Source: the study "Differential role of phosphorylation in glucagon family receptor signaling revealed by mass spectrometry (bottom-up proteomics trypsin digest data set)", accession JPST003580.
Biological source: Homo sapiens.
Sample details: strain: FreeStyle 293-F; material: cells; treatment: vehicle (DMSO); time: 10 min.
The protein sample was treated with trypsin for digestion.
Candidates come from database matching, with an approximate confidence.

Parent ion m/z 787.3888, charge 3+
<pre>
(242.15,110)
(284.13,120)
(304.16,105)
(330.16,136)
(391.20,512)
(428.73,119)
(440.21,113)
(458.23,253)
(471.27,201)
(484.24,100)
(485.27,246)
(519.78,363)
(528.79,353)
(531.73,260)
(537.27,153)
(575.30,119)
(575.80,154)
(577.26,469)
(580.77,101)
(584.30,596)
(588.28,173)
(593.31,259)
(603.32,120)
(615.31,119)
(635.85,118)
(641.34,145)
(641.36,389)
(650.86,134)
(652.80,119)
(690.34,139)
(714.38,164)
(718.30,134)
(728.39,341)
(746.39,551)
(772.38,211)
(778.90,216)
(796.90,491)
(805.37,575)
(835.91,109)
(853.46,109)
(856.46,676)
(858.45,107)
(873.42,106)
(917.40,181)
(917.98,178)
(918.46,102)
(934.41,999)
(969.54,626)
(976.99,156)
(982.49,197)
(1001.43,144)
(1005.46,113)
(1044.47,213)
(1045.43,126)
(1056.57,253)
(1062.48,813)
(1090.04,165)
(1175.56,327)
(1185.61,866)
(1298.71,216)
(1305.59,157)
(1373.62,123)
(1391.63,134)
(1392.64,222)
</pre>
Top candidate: IRELESQISELQEDLE(cam)SER - 0.90
Mods: carbamidomethylation on E16; Error: -2.4 ppm; Share of listed intensity explained: 69%; Bond coverage: 13 of 18; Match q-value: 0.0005; Protein: Myosin-9 (MYH9, P35579); Position in protein: 1106-1124; Order not shown by the fragments: I1-E5, E18-R19
Explained peaks: 934.41 y7, 1185.61 b10, 1062.48 y8, 856.46 b7, 969.54 b8, 584.30 b10-H2O²⁺, 805.37 y6, 391.20 y3, 577.26 y4, 641.36 b5, 519.78 b9-H2O²⁺, 528.79 b9²⁺, 728.39 b6, 1175.56 y9, 531.73 y8²⁺, 593.31 b10²⁺, 458.23 internal LESQ, 1056.57 b9, 485.27 b8²⁺, 1298.71 b11, 1044.47 y8-H2O, 588.28 y9²⁺, 976.99 b16-NH3²⁺, 641.34 b11-NH3²⁺, 690.34 y5, 330.16 internal LES, 1391.63 y11, 1045.43 y8-NH3, 1373.62 y11-H2O, 428.73 b7²⁺, 652.80 y10²⁺, 242.15 internal QI, 835.91 b14²⁺, 304.16 y2